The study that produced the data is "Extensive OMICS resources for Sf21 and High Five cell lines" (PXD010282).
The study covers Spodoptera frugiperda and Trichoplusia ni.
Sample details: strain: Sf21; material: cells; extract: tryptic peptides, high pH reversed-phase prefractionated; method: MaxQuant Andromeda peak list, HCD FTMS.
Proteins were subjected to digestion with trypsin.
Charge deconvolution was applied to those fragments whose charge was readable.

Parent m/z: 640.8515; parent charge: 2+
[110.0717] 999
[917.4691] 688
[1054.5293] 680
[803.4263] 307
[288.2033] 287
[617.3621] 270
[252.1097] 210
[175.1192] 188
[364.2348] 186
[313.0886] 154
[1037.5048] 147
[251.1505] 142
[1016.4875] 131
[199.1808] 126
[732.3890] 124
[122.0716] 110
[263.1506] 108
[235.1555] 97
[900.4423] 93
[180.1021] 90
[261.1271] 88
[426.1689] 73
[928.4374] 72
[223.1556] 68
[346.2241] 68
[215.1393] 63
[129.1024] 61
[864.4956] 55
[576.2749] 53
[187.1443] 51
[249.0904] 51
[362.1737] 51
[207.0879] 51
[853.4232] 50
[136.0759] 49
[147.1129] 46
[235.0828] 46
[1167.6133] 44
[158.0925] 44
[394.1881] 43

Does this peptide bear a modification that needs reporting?
No modifications to list.

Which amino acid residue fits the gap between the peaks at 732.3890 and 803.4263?
The spacing of 71.0373 matches alanine (A), whose residue mass is 71.0371.

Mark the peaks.
175.1192 (y1 +R), 288.2033 (y2 +L), 617.3621 (y5 +SLE), 732.3890 (y6 +D), 803.4263 (y7 +A), 917.4691 (y8 +N), 1054.5293 (y9 +H), 1167.6133 (y10 +L), 364.2348 (b3 +ILH), 158.0925 (y1-NH3), 900.4423 (y8-NH3), 1037.5048 (y9-NH3), 346.2241 (b3-H2O), 199.1808 (a2), 223.1556 (int. LH-CO), 251.1505 (int. LH), 252.1097 (int. HN), 110.0717 (imm(H))

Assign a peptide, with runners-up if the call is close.
ILHNADSLELR
Posterior probability: 99%